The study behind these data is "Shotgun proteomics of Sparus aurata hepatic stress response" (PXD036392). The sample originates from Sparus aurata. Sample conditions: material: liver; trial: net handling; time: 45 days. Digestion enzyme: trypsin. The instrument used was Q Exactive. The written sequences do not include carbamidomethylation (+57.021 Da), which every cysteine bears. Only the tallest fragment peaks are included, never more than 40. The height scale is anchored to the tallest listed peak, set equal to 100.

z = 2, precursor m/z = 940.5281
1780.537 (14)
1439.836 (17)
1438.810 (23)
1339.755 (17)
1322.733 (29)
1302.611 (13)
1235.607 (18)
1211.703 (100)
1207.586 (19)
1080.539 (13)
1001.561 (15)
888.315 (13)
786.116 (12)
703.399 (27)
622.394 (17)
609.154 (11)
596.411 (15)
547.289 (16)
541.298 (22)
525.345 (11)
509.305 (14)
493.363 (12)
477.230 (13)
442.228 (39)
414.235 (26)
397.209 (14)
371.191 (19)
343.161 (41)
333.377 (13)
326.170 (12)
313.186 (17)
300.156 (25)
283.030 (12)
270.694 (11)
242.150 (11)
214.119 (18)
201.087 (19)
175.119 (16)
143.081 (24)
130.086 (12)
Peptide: AAAEVVQPLAQVLLENSK (very high, 99%)
Elemental formula: C83H142N22O27 | Mass error: +0.1 ppm | Explained intensity: 63% | Cleavages seen: 9 of 17 | Protein match: Cysteine--tRNA ligase, cytoplasmic (CARS1, A0A671X7Q2) | Location: 261-278 | Order not fixed by the main ion series: P8-L9, A10-V12, E15-K18
Fragment ions:
1780.537 (14) (none)
1439.836 (17) (none)
1438.810 (23) (none)
1339.755 (17) (y12)
1322.733 (29) (y12-NH3)
1302.611 (13) (none)
1235.607 (18) (none)
1211.703 (100) (y11)
1207.586 (19) (none)
1080.539 (13) (none)
1001.561 (15) (y9)
888.315 (13) (none)
786.116 (12) (none)
703.399 (27) (y6)
622.394 (17) (PLAQVL internal)
609.154 (11) (none)
596.411 (15) (none)
547.289 (16) (none)
541.298 (22) (b6)
525.345 (11) (none)
509.305 (14) (PLAQV internal)
493.363 (12) (none)
477.230 (13) (y4)
442.228 (39) (b5)
414.235 (26) (a5)
397.209 (14) (none)
371.191 (19) (AAEV internal)
343.161 (41) (b4)
333.377 (13) (none)
326.170 (12) (none)
313.186 (17) (LAQ internal)
300.156 (25) (AEV internal)
283.030 (12) (none)
270.694 (11) (none)
242.150 (11) (none)
214.119 (18) (b3)
201.087 (19) (AE internal)
175.119 (16) (none)
143.081 (24) (b2)
130.086 (12) (y1-NH3)